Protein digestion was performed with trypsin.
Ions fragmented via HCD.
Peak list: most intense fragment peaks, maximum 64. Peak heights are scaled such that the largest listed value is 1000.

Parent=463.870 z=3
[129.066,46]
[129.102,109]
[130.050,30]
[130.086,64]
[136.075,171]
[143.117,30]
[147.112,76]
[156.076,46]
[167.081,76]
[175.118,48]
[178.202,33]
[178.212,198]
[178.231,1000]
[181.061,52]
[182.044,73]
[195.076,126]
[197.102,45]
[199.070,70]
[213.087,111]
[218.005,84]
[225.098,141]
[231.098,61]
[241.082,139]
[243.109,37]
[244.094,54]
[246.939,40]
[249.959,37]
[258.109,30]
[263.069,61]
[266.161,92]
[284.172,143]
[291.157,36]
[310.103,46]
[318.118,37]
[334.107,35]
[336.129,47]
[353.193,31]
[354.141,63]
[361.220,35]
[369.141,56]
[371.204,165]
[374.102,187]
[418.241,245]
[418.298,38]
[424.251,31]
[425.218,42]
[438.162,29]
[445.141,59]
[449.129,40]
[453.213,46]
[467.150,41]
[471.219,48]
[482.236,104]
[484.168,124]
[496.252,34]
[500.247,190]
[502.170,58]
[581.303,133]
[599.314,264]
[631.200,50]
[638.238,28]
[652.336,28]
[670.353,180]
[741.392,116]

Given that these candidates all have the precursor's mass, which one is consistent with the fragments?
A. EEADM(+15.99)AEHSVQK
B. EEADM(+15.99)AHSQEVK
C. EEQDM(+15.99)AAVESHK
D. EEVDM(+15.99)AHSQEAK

C = EEQDM(+15.99)AAVESHK.

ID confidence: 99%
Fragment matches: 129.10 = y1-H2O | 130.09 = y1-NH3 | 147.11 = y1 | 231.10 = a2 | 241.08 = b2-H2O | 266.16 = y2-H2O | 284.17 = y2 | 291.16 = y5-H2O 2+ | 334.11 = internal DM(+15.99)A | 336.13 = internal ESH-H2O | 353.19 = y3-H2O | 354.14 = internal ESH | 369.14 = b3-H2O | 371.20 = y3 | 482.24 = y4-H2O | 484.17 = b4-H2O | 500.25 = y4 | 581.30 = y5-H2O | 599.31 = y5 | 631.20 = b5-H2O | 652.34 = y6-H2O | 670.35 = y6 | 741.39 = y7